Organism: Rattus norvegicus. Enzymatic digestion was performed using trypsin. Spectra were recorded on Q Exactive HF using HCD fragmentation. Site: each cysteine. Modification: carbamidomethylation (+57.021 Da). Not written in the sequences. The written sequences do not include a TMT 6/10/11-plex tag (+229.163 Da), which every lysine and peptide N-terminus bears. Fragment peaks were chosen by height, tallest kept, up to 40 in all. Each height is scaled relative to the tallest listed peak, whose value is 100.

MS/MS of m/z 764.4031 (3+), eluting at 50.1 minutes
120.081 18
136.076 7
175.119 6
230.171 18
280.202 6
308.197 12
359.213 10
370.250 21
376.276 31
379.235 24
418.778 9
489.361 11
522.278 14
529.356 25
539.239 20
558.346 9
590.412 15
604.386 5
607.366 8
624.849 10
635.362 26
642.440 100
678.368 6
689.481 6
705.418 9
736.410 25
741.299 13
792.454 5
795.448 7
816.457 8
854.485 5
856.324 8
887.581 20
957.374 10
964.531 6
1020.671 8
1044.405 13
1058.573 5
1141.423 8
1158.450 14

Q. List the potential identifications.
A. VSIIPPIALNSTDSDGFCR [99%]

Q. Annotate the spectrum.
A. {"imm(F)": 120.081, "y1": 175.119, "cleaved tag": 230.171, "internal-IPP": 308.197, "internal-PPIA": 379.235, "b3": 529.356, "y4": 539.239, "b4": 642.440, "y6": 741.299, "y7": 856.324, "y8": 957.374, "b8": 1020.671, "y9": 1044.405, "y10-NH3": 1141.423, "y10": 1158.450}

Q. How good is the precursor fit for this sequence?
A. The calculated m/z is 764.4016, so the error is +1.9 ppm.

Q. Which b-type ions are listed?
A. b3, b4 and b8.

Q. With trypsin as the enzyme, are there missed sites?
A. None were missed.

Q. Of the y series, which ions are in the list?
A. y1, y4, y6, y7, y8, y9 and y10.